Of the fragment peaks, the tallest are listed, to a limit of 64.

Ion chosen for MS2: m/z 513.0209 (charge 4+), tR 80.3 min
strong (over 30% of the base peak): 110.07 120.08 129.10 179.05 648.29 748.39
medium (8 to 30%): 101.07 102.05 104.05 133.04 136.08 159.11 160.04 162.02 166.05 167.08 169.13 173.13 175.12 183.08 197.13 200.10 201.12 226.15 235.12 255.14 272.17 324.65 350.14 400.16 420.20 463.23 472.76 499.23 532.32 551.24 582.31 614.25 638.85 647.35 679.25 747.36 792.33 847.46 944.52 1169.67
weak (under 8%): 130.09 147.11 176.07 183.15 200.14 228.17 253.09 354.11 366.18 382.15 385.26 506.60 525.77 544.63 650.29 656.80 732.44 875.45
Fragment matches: {"175.12": "y1", "272.17": "y2", "385.26": "y3", "532.32": "y4", "647.35": "y5", "748.39": "y6", "847.46": "y7", "944.52": "y8", "472.76": "y8^2", "1169.67": "y10", "544.63": "y14^3", "200.10": "b2", "255.14": "y2-NH3", "183.08": "b2-NH3", "350.14": "PHD internal", "366.18": "HDI internal", "463.23": "PHDI internal", "101.07": "immonium Q", "104.05": "immonium M", "110.07": "immonium H", "120.08": "immonium F"}
ID: AQMSPHDIPKPVTDFLPR
Posterior probability: 99%
PTMs: none | Formula: C92H145N25O26S | Precursor mass error: +1.5 ppm | Matched intensity: 35% | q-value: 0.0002 | Source protein: Leucine-rich repeat-containing protein 25 (Lrrc25, Q8K1T1)

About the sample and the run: Sample from Mus musculus. Experimental condition: strain: RAW264.7; material: small extracellular vesicles from maturing osteoclasts; treatment: RANKL 100 ng/mL and M-CSF 10 ng/mL; medium: alpha-MEM with 10% FBS; extract: 100,000 g pellet, tryptic digest. For digestion, trypsin was used. Measurements were performed with Q Exactive as the instrument.